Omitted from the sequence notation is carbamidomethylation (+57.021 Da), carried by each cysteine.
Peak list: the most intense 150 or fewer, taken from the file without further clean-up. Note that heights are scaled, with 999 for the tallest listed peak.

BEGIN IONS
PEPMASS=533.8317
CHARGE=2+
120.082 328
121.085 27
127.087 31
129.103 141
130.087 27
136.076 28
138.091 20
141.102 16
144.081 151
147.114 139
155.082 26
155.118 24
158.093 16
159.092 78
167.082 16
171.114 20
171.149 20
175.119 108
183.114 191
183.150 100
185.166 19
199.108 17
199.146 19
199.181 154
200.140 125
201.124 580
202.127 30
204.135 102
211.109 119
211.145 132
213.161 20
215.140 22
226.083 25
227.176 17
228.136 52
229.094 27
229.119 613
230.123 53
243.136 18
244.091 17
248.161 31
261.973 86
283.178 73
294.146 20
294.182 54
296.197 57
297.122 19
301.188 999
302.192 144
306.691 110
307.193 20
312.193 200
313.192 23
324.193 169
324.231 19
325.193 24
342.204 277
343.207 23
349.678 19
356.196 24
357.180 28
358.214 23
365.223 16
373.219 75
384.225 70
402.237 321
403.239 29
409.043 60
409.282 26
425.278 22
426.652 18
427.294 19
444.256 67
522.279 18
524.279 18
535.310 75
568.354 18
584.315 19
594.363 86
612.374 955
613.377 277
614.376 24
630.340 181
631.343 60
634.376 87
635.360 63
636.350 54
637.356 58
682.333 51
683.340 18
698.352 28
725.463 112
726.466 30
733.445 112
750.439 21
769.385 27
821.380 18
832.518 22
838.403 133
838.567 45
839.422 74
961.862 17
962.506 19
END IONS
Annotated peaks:
147.114: y(1) +K
204.135: y(2) +G
301.188: y(3) +P
402.237: y(4) +T
612.374: y(6) +PI
306.691: y(6)++
725.463: y(7) +I
229.119: b(2) +EV
342.204: b(3) +L
129.103: y(1)-H2O
130.087: y(1)-NH3
283.178: y(3)-H2O
384.225: y(4)-H2O
594.363: y(6)-H2O
211.109: b(2)-H2O
324.193: b(3)-H2O
201.124: a(2)
127.087: int(PG-CO)
155.082: int(PG)
171.114: int(TP-CO)
183.150: int(IP-CO)
185.166: int(VL-CO)
199.108: int(TP)
199.181: int(LI-CO)
211.145: int(IP)
213.161: int(VL)
215.140: int(IT)
227.176: int(LI)
294.182: int(PIT-H2O)
312.193: int(PIT)
324.231: int(LIP)
425.278: int(IPIT)
202.127: a(2) 13C
230.123: b(2) 13C
302.192: y(3) 13C
307.193: y(6)++ 13C
325.193: b(3)-H2O 13C
343.207: b(3) 13C
403.239: y(4) 13C
613.377: y(6) 13C
614.376: y(6) 13C2
726.466: y(7) 13C
Best match: EVLIPITPGK
Match confidence: 99%
Modified residues: none
Calculated monoisotopic mass: 1065.6434 Da
Precursor mass error: +5.1 ppm
Bond coverage: 7 of 9
Observed mass: 1065.649 Da
Order not fixed by the main ion series: E1-V2, P5-I6

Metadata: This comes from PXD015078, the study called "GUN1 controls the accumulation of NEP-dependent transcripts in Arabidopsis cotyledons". Sample origin: Arabidopsis thaliana. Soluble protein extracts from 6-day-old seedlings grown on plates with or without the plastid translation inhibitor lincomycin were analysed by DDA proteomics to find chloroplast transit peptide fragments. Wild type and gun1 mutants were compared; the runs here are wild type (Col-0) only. Conditions of this sample: strain: Col-0; genotype: wild type; material: seedlings (cotyledons); treatment: none (no lincomycin); time: 6 days after sowing; extract: soluble protein fraction. Peptides were produced with trypsin as the protease. The instrument used was Q Exactive.